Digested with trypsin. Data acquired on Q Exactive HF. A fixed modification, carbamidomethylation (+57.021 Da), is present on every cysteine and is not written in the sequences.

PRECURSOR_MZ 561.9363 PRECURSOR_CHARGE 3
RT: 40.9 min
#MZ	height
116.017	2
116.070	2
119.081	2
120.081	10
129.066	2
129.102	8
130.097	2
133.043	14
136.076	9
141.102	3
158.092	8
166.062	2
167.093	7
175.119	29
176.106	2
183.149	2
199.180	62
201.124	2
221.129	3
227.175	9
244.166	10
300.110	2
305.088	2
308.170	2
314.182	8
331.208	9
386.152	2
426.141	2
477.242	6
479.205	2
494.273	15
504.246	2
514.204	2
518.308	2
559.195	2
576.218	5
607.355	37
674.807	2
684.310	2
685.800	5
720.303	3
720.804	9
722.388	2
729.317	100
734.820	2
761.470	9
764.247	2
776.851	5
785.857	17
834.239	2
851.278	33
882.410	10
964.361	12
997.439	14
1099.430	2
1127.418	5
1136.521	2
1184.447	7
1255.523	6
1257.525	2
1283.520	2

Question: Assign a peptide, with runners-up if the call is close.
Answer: IISGCRDCDIYGVR (firm)

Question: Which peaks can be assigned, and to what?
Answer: y_1 175.12, y_3 331.21, y_4 494.27, y_5 607.36, y_6 722.39, y_7 882.41, y_8 997.44, y_11^2 685.80, y_12^2 729.32, y_13^2 785.86, b_2 227.18, y_1-NH3 158.09, y_3-NH3 314.18, y_4-NH3 477.24, y_9-NH3 1136.52, y_12-H2O^2 720.30, y_12-NH3^2 720.80, y_13-H2O^2 776.85, a_2 199.18, internal IS 201.12, imm C(cam) 133.04, imm Y 136.08

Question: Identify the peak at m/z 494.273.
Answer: m/z 494.273 is due to y_4, that is, the last 4 residues (YGVR), charge 1+.